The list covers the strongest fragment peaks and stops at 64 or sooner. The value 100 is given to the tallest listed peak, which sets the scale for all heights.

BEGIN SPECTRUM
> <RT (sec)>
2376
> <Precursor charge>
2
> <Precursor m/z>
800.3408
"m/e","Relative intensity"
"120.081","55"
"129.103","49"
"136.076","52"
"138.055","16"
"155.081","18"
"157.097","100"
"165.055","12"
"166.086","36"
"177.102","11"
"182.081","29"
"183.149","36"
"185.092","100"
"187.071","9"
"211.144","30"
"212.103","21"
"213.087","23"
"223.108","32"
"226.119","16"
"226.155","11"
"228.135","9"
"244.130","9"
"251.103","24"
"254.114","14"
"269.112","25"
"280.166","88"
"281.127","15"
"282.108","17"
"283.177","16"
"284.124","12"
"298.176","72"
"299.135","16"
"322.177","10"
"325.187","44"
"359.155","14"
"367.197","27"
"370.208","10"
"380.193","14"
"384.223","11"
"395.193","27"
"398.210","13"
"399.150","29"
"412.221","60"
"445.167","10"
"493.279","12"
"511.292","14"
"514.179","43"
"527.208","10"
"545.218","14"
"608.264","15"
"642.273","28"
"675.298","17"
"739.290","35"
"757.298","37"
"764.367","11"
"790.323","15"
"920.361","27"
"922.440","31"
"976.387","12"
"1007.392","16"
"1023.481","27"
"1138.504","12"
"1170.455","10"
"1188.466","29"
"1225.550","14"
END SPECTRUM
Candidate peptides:
* SPLNPDADDKDYSY (confidence 99%)
Mods: none
Calculated monoisotopic mass: 1598.6736 Da
Explained intensity: 50%
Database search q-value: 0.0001
Cleavage: one end was not made by the enzyme
Identified fragments: 136.08: imm(Y), 157.10: a(2)+, 182.08: y(1)+, 185.09: b(2)+, 251.10: y(2)-H2O+, 269.11: y(2)+, 280.17: b(3)-H2O+, 284.12: internal-PDA, 298.18: b(3)+, 325.19: internal-PLN, 359.16: internal-DDK, 384.22: a(4)+, 395.19: b(4)-NH3+, 399.15: internal-PDAD, 412.22: b(4)+, 514.18: internal-PDADD, 642.27: internal-PDADDK, 675.30: y(5)+, 790.32: y(6)+, 976.39: y(8)+, 1170.46: y(10)-H2O+, 1188.47: y(10)+

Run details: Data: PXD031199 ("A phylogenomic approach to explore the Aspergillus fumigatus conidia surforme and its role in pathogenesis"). Recorded for this sample: material: conidial surface peptides (trypsin shaving); medium: potato dextrose agar. Digest: trypsin. The instrument was Q Exactive HF.